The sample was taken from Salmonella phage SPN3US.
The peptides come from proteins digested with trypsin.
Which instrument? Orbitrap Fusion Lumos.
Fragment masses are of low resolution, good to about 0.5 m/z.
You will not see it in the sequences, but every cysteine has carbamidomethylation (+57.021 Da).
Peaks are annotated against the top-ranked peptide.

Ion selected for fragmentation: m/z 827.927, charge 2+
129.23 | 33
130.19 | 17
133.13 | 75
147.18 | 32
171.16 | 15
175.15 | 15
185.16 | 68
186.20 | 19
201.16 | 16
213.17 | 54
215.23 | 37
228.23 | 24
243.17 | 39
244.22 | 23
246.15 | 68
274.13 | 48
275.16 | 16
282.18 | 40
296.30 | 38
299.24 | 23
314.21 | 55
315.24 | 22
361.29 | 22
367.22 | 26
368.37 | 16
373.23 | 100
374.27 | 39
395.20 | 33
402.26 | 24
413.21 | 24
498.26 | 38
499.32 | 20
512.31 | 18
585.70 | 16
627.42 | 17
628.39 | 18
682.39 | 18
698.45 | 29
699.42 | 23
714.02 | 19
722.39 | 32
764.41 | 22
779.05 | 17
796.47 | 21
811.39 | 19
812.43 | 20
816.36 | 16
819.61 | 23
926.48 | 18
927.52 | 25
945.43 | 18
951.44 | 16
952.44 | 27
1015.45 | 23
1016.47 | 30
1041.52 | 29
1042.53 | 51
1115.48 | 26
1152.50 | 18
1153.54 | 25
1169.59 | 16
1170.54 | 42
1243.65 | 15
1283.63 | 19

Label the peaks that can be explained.
147.18 -> y1 +K | 361.29 -> y3 +TL | 498.26 -> y4 +H | 627.42 -> y5 +E | 698.45 -> y6 +A | 811.39 -> y7 +I | 926.48 -> y8 +D | 1041.52 -> y9 +D | 1169.59 -> y10 +Q | 213.17 -> b2 +VL | 373.23 -> b3 +C | 243.17 -> y2-NH3 | 185.16 -> a2 | 816.36 -> a7

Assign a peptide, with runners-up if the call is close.
VLCLQDDIAEHTLK, probability 99%

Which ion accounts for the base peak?
The peak at m/z 373.23 is assigned to b3, which represents the first 3 residues (VLC), charge 1+.

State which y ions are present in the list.
y1, y3, y4, y5, y6, y7, y8, y9 and y10.